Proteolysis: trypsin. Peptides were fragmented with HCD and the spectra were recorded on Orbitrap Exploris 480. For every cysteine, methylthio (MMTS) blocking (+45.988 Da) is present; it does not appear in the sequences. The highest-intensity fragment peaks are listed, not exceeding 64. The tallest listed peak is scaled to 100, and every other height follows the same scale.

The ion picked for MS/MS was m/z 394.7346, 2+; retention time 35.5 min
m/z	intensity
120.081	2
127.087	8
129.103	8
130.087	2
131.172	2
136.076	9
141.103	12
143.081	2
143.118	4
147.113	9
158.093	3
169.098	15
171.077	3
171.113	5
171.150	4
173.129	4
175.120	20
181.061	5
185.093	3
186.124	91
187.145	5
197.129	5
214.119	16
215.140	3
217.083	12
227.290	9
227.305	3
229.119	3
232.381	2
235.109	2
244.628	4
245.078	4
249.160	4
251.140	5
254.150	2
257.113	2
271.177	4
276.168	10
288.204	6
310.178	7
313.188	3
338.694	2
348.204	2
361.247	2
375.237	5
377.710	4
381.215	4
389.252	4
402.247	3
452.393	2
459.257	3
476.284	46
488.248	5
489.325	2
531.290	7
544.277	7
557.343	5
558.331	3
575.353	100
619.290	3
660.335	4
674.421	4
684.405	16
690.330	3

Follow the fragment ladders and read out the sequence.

Precursor record: m/z 394.7346 | charge 2+ | neutral mass 787.455 Da.

From the C-terminus, the y series, with water plus one proton (19.018) as its origin:
y1 175.120: +156.102 = R
y2 288.204: +113.084 = L/I
y3 389.252: +101.048 = T
y4 476.284: +87.032 = S
y5 575.353: +99.069 = V
y6 674.421: +99.068 = V
Spacing between the final y ion and MH+: 114.04 = N

Starting from a proton (1.007), the b series reads from the N-terminus:
b2 214.119: +213.112 = a gap (could be G + R, or N + V, in either order)
b3 313.188: +99.069 = V

Matched peptide: NVVSTIR. Calculated mass: 787.455 Da. The steps do not tell L from I, so the letters chosen there are not shown by the ladders.

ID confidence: confident, 99%
Marked peaks:
ion	m/z
y1-NH3	158.093
y1	175.120
a2	186.124
int(TI-CO)	187.145
int(TI-H2O)	197.129
b2	214.119
int(TI)	215.140
y2-NH3	271.177
y2	288.204
b3	313.188
y3	389.252
y4-NH3	459.257
y4	476.284
y5-H2O	557.343
y5-NH3	558.331
y5	575.353
y6	674.421